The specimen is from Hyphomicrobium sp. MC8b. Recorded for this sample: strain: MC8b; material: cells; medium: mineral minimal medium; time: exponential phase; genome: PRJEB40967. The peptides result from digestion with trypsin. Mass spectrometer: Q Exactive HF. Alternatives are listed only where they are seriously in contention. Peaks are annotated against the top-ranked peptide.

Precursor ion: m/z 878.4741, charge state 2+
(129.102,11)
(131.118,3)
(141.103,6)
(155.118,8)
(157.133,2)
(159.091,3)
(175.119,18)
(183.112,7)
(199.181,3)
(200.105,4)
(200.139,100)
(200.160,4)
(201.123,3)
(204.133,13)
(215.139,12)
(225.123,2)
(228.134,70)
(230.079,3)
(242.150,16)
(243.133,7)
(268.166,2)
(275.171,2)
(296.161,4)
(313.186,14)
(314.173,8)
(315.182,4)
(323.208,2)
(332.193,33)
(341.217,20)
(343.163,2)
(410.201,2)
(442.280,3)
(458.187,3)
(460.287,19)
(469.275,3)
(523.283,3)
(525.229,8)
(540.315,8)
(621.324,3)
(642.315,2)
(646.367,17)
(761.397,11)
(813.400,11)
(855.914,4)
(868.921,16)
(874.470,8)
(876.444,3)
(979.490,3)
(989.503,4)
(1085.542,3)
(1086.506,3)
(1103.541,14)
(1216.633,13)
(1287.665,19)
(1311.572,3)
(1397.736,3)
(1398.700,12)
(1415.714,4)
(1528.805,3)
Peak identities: {"129.102": "y1-H2O", "159.091": "immonium W", "200.139": "a2", "204.133": "y2", "228.134": "b2", "242.150": "IQ internal", "275.171": "y3", "313.186": "IQA internal", "315.182": "WK internal", "323.208": "b3-H2O", "332.193": "y4", "341.217": "b3", "343.163": "LND internal", "458.187": "NDLD internal", "460.287": "y5", "469.275": "b4", "523.283": "b5-NH3", "540.315": "b5", "646.367": "y6", "761.397": "y7", "874.470": "y8", "989.503": "y9", "1085.542": "y10-H2O", "1086.506": "y10-NH3", "1103.541": "y10", "1216.633": "y11", "1287.665": "y12", "1398.700": "y13-NH3", "1415.714": "y13", "1528.805": "y14"}
Proposed sequence: NIIQALNDLDWKGAGK
Est. probability: 99%
PTMs: none; Elemental formula: C78H126N22O24; Error: +1.2 ppm; Bond coverage: 13 of 15; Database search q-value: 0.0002; Protein match: Citryl-CoA lyase (HYPDE_38943, N0B8U3); Measured neutral mass: 1754.934 Da; Order not fixed by the main ion series: N1-I2, G15-K16